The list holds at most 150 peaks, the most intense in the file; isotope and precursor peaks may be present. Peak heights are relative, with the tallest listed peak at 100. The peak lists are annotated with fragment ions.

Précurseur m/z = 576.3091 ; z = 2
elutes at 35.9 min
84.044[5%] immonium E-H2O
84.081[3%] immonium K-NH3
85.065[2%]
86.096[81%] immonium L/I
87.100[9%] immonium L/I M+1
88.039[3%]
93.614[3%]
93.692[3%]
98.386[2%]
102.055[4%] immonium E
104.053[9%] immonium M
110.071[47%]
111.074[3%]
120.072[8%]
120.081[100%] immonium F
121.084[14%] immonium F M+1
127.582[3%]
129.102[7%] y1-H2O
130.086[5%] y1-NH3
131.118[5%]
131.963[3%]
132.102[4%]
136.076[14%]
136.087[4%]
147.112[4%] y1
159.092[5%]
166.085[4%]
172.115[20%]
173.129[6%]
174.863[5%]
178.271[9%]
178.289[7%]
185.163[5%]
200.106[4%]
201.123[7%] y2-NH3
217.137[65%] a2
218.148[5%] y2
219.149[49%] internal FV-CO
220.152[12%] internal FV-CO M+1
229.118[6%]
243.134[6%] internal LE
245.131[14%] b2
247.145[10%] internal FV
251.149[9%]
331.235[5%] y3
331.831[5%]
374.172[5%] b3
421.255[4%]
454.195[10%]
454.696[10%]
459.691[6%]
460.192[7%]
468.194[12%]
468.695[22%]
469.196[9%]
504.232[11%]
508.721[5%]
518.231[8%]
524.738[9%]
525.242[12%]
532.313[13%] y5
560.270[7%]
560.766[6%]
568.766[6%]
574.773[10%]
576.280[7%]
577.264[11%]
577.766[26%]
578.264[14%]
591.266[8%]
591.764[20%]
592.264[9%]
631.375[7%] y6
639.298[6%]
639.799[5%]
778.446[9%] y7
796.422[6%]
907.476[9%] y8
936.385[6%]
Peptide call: MLEFVSNIAK [0.90]
Modified residues: none
Elemental formula: C52H86N12O15S
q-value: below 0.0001
Neutral mass: 1150.604 Da
Residues the ladder does not order: M1-L2, S6-N7

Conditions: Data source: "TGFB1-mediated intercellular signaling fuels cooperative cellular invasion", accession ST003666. The sample originates from Homo sapiens. The study asks how leader and follower cell subpopulations, isolated from a collectively invading cancer cell population by image-guided selection (SaGA), communicate during cooperative invasion. Conditioned media from the two subpopulations were compared by label-free proteomics to define differences in their secreted proteins. Sample conditions: material: conditioned medium; strain: follower subpopulation. Enzymatic digestion was performed using trypsin. Setup: Thermo Orbitrap Fusion Lumos Tribrid, HCD.